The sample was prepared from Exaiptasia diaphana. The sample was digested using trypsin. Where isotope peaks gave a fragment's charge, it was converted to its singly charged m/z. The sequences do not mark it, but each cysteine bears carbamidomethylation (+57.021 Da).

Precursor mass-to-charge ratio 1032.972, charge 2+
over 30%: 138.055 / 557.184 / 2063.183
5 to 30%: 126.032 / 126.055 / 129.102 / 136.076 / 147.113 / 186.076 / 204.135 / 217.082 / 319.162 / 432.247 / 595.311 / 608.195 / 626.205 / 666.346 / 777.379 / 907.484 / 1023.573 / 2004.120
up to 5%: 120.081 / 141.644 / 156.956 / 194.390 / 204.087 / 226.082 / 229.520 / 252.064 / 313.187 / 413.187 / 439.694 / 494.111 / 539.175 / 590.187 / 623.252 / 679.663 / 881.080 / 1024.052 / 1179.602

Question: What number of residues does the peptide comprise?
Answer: Number of residues: 19.

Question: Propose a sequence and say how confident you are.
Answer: (-17.03)-QNDDTSEINSALQAYIDGK [very strong, 99%]

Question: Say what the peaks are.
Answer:
557.184: b5
319.162: y3
666.346: y6
136.076: Imm-Y
204.135: y2
432.247: y4
595.311: y5
777.379: y7-NH3
129.102: y1-H2O
147.113: y1
626.205: b6-H2O
907.484: y8
1179.602: y11
539.175: b5-H2O
226.082: b2
313.187: int(ALQ)

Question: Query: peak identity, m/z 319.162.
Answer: The ion y3 gives the peak at m/z 319.162; it corresponds to the last 3 residues (DGK), charge 1+.

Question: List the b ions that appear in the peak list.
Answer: b2 and b5.